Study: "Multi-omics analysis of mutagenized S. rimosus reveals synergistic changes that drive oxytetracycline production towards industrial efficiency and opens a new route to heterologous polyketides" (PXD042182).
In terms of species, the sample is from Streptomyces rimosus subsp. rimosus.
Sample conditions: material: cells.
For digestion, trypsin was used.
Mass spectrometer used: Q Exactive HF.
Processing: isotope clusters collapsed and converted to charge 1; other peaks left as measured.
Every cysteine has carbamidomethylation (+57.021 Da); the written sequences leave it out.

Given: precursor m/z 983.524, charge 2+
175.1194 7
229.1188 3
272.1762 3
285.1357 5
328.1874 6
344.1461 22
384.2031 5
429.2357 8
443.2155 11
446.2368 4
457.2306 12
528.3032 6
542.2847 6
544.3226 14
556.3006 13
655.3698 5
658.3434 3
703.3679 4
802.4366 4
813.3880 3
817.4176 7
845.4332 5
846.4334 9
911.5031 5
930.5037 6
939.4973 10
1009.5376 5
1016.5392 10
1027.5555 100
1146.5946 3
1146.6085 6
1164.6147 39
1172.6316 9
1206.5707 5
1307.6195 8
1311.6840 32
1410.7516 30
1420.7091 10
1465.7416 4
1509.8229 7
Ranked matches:
  LDDLVVFHPLGTDQLQR, probability 99%
PTMs: none
Chemical formula: C88H140N24O27
Calculated mass: 1965.0320 Da
Share of listed intensity explained: 81%
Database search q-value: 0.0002
Protein: Chaperone protein ClpB (clpB, A0ABY3Z426)
Residues: 764-780
Protein's organism: Streptomyces rimosus
Order not shown by the fragments: L1-D2, G11-D13, Q14-Q16
Matched peaks: 175.1194 is y1 | 544.3226 is y4 | 817.4176 is y7 | 930.5037 is y8 | 1027.5555 is y9 | 1164.6147 is y10 | 1311.6840 is y11 | 1410.7516 is y12 | 1509.8229 is y13 | 229.1188 is b2 | 344.1461 is b3 | 457.2306 is b4 | 556.3006 is b5 | 655.3698 is b6 | 802.4366 is b7 | 939.4973 is b8 | 1009.5376 is y9-H2O | 1146.5946 is y10-H2O | 429.2357 is a4 | 528.3032 is a5 | 911.5031 is a8 | 285.1357 is internal FH | 328.1874 is internal DLV | 384.2031 is internal VFH | 443.2155 is internal DDLV